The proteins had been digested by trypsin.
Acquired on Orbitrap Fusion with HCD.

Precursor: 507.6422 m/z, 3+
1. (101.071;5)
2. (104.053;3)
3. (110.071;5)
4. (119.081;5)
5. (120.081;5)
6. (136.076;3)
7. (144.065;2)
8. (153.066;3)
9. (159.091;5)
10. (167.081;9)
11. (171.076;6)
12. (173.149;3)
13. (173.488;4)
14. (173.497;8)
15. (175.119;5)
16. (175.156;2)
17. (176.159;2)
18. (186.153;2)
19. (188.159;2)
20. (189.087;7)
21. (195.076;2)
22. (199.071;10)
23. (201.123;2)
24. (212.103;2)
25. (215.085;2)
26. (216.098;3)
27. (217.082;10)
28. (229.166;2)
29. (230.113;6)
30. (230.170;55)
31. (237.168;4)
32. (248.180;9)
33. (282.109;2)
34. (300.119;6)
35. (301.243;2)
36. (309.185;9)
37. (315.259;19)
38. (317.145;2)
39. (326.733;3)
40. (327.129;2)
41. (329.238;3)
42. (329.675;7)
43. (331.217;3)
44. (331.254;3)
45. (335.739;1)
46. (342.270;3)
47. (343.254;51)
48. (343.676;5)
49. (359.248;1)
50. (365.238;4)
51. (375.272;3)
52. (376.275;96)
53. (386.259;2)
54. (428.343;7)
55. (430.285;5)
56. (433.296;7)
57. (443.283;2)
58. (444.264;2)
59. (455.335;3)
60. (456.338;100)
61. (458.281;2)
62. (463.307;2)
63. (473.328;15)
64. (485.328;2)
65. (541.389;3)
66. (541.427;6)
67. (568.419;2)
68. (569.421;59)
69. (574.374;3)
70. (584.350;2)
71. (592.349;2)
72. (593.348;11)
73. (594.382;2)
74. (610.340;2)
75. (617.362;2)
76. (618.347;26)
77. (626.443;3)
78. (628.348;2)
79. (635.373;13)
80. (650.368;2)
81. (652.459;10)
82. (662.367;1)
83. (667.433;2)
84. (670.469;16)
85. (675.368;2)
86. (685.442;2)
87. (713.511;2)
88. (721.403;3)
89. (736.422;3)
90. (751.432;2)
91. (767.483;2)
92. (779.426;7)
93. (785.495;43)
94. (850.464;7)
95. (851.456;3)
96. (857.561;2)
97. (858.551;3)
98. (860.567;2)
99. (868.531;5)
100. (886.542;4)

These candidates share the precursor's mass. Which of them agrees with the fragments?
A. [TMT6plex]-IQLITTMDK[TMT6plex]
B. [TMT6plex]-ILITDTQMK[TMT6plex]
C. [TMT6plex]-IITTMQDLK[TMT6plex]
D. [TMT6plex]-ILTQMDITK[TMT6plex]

[TMT6plex]-ILITDTQMK[TMT6plex], candidate B.

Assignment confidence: 99%
Fragment annotation: 101.07 -> Q immonium, 104.05 -> M immonium, 189.09 -> internal TD-CO, 199.07 -> internal TD-H2O, 212.10 -> internal TQ-H2O, 217.08 -> internal TD, 230.11 -> internal TQ, 230.17 -> cleaved tag, 315.26 -> a1, 343.25 -> b1, 359.25 -> y1-NH3, 376.28 -> y1, 428.34 -> a2, 456.34 -> b2, 541.43 -> a3, 569.42 -> b3, 617.36 -> y3-H2O, 618.35 -> y3-NH3, 635.37 -> y3, 652.46 -> b4-H2O, 670.47 -> b4, 736.42 -> y4, 767.48 -> b5-H2O, 785.50 -> b5, 851.46 -> y5, 858.55 -> a6, 868.53 -> b6-H2O, 886.54 -> b6